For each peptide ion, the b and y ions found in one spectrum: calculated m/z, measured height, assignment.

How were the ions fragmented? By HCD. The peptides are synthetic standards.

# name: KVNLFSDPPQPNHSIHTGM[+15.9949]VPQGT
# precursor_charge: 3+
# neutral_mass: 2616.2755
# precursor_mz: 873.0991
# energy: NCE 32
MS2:
120.066 | 26 "y1"
177.087 | 11 "y2"
228.171 | 36 "b2"
305.146 | 72 "y3"
342.214 | 52 "b3"
402.198 | 999 "y4"
402.716 | 11 "b7^2"
451.243 | 47 "b8^2"
455.298 | 90 "b4"
499.769 | 9 "b9^2"
501.267 | 66 "y5"
602.366 | 87 "b5"
648.302 | 28 "y6"
689.398 | 38 "b6"
697.828 | 20 "y13^2"
737.875 | 17 "b13^2"
746.354 | 24 "y14^2"
781.392 | 21 "b14^2"
804.425 | 833 "b7"
810.383 | 14 "y15^2"
837.934 | 14 "b15^2"
901.478 | 33 "b8"
906.463 | 45 "b16^2"
907.436 | 210 "y17^2"
943.430 | 20 "y9"
956.987 | 24 "b17^2"
985.498 | 16 "b18^2"
1059.015 | 68 "b19^2"
1108.549 | 85 "b20^2"
1126.589 | 60 "b10"
1143.546 | 13 "y11"
1249.616 | 32 "b23^2"

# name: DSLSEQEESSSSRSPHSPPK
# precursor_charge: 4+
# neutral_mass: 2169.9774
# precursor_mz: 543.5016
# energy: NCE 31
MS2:
147.113 | 246 "y1"
203.066 | 402 "b2"
244.166 | 137 "y2"
341.218 | 422 "y3"
403.182 | 77 "b4"
428.250 | 132 "y4"
504.574 | 84 "y14^3"
540.283 | 219 "y10^2"
547.261 | 180 "y15^3"
583.799 | 249 "y11^2"
590.275 | 157 "y16^3"
619.285 | 436 "y17^3"
627.315 | 588 "y12^2"
656.980 | 695 "y18^3"
691.837 | 577 "y13^2"
756.358 | 864 "y14^2"
820.387 | 999 "y15^2"
884.908 | 205 "y16^2"
928.424 | 477 "y17^2"

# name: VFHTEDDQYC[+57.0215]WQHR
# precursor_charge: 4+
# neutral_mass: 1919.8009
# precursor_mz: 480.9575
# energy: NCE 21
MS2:
156.593 | 4 "y2^2"
175.119 | 33 "y1"
243.129 | 10 "b4^2"
247.144 | 14 "b2"
307.650 | 56 "b5^2"
312.178 | 54 "y2"
313.662 | 22 "y4^2"
317.141 | 27 "y6^3"
359.828 | 18 "y7^3"
365.164 | 92 "b6^2"
384.203 | 49 "b3"
393.677 | 155 "y5^2"
398.170 | 47 "y8^3"
422.677 | 119 "b7^2"
436.512 | 15 "y9^3"
440.236 | 54 "y3"
475.208 | 502 "y6^2"
485.251 | 12 "b4"
486.707 | 69 "b8^2"
513.209 | 29 "y11^3"
539.238 | 122 "y7^2"
558.895 | 114 "y12^3"
568.238 | 22 "b9^2"
596.751 | 111 "y8^2"
607.918 | 999 "y13^3"
626.316 | 89 "y4"
654.265 | 151 "y9^2"
718.786 | 23 "y10^2"
729.320 | 32 "b6"
769.310 | 101 "y11^2"
786.346 | 32 "y5"
844.347 | 50 "b7"
972.406 | 39 "b8"

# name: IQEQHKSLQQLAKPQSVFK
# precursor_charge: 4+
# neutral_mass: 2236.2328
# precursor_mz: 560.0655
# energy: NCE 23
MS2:
147.113 | 85 "y1"
242.150 | 197 "b2"
294.181 | 17 "y2"
353.200 | 55 "y6^2"
371.193 | 28 "b3"
382.706 | 40 "b6^2"
445.246 | 54 "b11^3"
452.766 | 28 "y8^2"
534.651 | 38 "y14^3"
546.793 | 47 "b9^2"
573.338 | 39 "y10^2"
580.337 | 138 "y15^3"
610.823 | 41 "b10^2"
623.023 | 57 "y16^3"
636.310 | 27 "b5"
637.367 | 143 "y11^2"
648.694 | 44 "b17^3"
666.037 | 999 "y17^3"
667.365 | 67 "b11^2"
693.909 | 36 "y12^2"
697.716 | 70 "b18^3"
702.883 | 62 "b12^2"
705.393 | 46 "y6"
708.724 | 438 "y18^3"
737.425 | 90 "y13^2"